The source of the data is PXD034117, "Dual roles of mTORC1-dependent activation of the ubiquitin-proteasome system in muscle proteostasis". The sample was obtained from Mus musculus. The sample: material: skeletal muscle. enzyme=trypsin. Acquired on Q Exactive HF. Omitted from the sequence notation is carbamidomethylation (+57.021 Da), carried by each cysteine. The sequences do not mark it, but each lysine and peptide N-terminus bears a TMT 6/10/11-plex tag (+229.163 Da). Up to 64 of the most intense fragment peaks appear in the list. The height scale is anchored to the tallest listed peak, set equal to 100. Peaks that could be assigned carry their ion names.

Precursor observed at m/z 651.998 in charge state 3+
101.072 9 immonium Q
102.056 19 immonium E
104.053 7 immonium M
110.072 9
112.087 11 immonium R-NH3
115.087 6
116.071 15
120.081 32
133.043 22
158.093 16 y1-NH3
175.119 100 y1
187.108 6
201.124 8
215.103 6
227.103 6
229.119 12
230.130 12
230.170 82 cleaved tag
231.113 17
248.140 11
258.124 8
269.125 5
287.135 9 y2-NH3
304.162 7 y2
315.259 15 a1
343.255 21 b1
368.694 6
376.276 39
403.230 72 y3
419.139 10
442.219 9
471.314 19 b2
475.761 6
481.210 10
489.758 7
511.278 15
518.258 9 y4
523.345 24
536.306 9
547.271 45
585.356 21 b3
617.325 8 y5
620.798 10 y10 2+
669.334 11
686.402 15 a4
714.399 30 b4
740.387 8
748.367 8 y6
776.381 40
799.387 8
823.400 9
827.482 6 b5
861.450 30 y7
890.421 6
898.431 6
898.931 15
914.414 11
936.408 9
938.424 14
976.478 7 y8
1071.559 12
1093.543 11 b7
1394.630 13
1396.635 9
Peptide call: LQNEIEDLMVDVER and a sodium ion in place of a proton (+21.982 Da), position not fixed by the fragments
Certainty: 90%
Measured neutral mass: 1952.972 Da